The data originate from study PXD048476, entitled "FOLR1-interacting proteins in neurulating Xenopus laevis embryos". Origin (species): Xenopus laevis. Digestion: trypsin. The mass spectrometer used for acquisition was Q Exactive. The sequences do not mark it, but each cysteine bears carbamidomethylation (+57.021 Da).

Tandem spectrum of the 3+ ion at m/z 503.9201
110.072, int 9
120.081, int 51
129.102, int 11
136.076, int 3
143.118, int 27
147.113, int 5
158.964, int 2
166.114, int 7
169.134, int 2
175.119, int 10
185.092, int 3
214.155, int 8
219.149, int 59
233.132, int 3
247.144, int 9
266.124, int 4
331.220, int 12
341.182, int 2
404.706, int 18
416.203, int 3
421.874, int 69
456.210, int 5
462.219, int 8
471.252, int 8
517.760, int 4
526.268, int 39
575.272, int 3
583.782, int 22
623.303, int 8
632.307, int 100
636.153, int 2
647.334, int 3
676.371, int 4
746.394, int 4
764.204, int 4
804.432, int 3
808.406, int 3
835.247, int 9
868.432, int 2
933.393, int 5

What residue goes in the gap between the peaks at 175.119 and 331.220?
The difference is 156.101, which corresponds to arginine (R), residue mass 156.101.

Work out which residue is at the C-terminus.
Arginine, i.e. R.

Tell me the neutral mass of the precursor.
Subtract 1.00728 from the m/z and multiply the result by 3: 1508.738 Da.

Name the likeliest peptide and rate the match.
- FVPDKDFSGADRR | very high, 99%

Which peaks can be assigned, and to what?
immonium F = 120.08, y2^2+ = 166.11, y1 = 175.12, a2 = 219.15, b2 = 247.14, y2 = 331.22, internal PDK = 341.18, y7^2+ = 404.71, b7-H2O^2+ = 416.20, y11^3+ = 421.87, internal PDKD = 456.21, y8^2+ = 462.22, y9^2+ = 526.27, y10-NH3^2+ = 575.27, y10^2+ = 583.78, y11-H2O^2+ = 623.30, y11^2+ = 632.31, y7 = 808.41